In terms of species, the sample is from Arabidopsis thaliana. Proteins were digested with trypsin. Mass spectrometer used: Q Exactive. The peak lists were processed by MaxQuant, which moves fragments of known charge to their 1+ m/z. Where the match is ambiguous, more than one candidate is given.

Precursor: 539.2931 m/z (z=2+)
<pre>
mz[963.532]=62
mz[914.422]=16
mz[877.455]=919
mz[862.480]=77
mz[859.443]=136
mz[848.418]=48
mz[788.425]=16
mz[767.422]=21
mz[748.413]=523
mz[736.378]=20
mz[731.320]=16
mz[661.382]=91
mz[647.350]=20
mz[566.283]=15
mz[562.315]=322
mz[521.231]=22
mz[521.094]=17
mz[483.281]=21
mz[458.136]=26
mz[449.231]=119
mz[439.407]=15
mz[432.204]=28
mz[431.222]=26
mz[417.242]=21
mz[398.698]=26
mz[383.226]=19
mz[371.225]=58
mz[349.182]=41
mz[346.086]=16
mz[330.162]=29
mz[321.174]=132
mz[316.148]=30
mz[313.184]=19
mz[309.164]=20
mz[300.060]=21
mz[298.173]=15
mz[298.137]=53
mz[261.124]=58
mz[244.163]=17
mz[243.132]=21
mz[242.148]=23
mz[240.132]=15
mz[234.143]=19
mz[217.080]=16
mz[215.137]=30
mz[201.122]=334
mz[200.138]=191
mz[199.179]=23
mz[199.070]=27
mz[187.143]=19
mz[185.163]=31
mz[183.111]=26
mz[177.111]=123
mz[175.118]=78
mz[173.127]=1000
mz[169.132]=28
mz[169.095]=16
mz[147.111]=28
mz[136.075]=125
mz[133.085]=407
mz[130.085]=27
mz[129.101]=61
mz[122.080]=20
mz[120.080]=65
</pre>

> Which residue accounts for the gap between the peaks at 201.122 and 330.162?
Delta = 129.040; match: glutamate (E) (residue mass 129.043).

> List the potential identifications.
SLESVLQSSK
Confidence: 0.99

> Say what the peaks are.
y1-H2O at 129.101; y1-NH3 at 130.085; y1 at 147.111; a2 at 173.127; b2-H2O at 183.111; internal-ES-H2O at 199.070; b2 at 201.122; internal-LE-CO at 215.137; internal-ES at 217.080; y2 at 234.143; internal-LQ at 242.148; internal-LE at 243.132; internal-ESV-H2O at 298.137; internal-ESV at 316.148; y3 at 321.174; b3 at 330.162; y4-H2O at 431.222; y4-NH3 at 432.204; y4 at 449.231; y5 at 562.315; y6 at 661.382; y7 at 748.413; y8-H2O at 859.443; y8 at 877.455

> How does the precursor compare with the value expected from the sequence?
We calculate m/z 539.2930, so the error is +0.3 ppm.

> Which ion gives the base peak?
The peak at m/z 173.127 is the ion a2, which here means the first 2 residues (SL), charge 1+, minus CO.

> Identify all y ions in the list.
y1, y2, y3, y4, y5, y6, y7 and y8.

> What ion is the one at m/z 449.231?
m/z 449.231 is due to y4, that is, the last 4 residues (QSSK), charge 1+.